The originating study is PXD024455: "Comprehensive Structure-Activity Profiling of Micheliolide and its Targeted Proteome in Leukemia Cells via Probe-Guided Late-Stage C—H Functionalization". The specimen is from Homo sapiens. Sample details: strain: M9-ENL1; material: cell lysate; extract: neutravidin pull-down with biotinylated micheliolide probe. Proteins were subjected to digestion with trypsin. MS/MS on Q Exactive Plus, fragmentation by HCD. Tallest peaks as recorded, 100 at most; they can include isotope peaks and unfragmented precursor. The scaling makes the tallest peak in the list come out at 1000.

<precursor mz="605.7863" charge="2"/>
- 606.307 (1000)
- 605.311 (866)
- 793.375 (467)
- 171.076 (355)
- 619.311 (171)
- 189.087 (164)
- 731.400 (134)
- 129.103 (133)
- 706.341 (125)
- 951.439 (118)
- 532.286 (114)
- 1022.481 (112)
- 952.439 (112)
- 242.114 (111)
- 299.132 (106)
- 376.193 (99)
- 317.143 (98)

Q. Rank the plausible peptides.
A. TSAGTSSSGVSNR, probability 99%

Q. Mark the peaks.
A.
y(8)	793.375
b(2)-H2O	171.076
y(6)	619.311
b(2)	189.087
y(7)	706.341
y(10)	951.439
y(5)	532.286
y(11)	1022.481
y(10) iso1	952.439
b(3)-H2O	242.114
b(4)-H2O	299.132
y(3)	376.193
b(4)	317.143